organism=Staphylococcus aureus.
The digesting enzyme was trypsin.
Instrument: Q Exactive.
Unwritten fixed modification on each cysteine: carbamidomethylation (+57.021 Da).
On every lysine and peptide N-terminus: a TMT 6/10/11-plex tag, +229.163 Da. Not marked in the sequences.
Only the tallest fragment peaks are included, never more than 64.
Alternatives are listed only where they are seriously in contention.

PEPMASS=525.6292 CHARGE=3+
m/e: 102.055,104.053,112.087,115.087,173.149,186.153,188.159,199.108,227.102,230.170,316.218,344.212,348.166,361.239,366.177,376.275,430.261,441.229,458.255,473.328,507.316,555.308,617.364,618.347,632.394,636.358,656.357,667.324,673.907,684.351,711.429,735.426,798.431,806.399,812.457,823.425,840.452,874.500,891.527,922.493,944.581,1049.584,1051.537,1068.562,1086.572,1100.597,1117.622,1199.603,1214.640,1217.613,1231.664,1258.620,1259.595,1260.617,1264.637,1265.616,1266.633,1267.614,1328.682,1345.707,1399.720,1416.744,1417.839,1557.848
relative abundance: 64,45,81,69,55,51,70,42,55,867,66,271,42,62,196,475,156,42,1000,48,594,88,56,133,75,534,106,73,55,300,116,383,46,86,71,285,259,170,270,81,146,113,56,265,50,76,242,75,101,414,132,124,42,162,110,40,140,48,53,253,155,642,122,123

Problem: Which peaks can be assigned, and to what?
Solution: b2+ at 458.26 | tag ion at 230.17 | y2+ at 507.32 | y3+ at 636.36 | y1+ at 376.28 | y4+ at 735.43 | b4+ at 684.35 | b5-NH3+ at 823.43 | b1+ at 344.21 | y5+ at 891.53 | b7+ at 1068.56 | b5+ at 840.45 | y7+ at 1117.62 | y5-NH3+ at 874.50 | a2+ at 430.26 | y3-H2O+ at 618.35 | y8+ at 1231.66 | a4+ at 656.36 | y8-NH3+ at 1214.64 | b3+ at 555.31 | b6-NH3+ at 922.49 | immonium R-NH3 at 112.09 | y7-NH3+ at 1100.60 | b8+ at 1199.60 | b4-NH3+ at 667.32 | a5+ at 812.46 | a1+ at 316.22 | immonium E at 102.06 | b7-NH3+ at 1051.54 | internal-PE at 227.10 | immonium M at 104.05 | internal-PE-CO at 199.11 | b2-NH3+ at 441.23

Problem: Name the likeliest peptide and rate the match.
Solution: NNPERVEMK
ID confidence: 0.99

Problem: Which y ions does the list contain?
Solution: y1, y2, y3, y4, y5, y7 and y8.

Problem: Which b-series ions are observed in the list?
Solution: b1, b2, b3, b4, b5, b7 and b8.

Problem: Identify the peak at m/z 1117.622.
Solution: At m/z 1117.622 the ion is y7+, which denotes the last 7 residues (PERVEMK), charge 1+.